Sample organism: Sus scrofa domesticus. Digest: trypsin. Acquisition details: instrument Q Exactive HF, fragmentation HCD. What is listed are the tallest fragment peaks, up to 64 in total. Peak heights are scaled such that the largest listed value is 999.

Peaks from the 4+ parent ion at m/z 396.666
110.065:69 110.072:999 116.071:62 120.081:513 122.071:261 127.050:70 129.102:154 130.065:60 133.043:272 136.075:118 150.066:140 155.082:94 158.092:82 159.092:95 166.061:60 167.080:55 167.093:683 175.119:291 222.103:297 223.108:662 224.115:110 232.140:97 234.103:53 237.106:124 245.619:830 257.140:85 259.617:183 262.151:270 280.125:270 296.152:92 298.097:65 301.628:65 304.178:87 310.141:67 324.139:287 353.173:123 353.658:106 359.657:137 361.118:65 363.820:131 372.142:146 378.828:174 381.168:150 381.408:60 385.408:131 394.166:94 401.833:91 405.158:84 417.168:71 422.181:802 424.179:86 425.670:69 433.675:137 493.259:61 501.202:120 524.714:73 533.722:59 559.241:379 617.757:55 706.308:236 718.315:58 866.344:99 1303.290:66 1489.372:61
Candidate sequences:
* H[Carbamidomethyl]WHEAC[Carbamidomethyl]FHC[Carbamidomethyl]SR, 45%
* [Carbamidomethyl]-HWHEAC[Carbamidomethyl]FHC[Carbamidomethyl]SR, 25%
Observed mass: 1582.635 Da
Fragment assignments for the leading candidate: imm. H = 110.072 | imm. F = 120.081 | imm. C(cam) = 133.043 | y1-NH3 = 158.092 | imm. W = 159.092 | a1 = 167.093 | y1 = 175.119 | b3^2 = 259.617 | y2 = 262.151 | y4^2 = 280.125 | int(HC[Carbamidomethyl]) = 298.097 | b4^2 = 324.139 | a2 = 353.173 | y5^2 = 353.658 | b5^2 = 359.657 | int(EAC[Carbamidomethyl]) = 361.118 | b2 = 381.168 | y9^3 = 401.833 | y3-NH3 = 405.158 | y3 = 422.181 | y6^2 = 433.675 | y8-H2O^2 = 524.714 | y4 = 559.241 | y5 = 706.308 | b5 = 718.315 | y6 = 866.344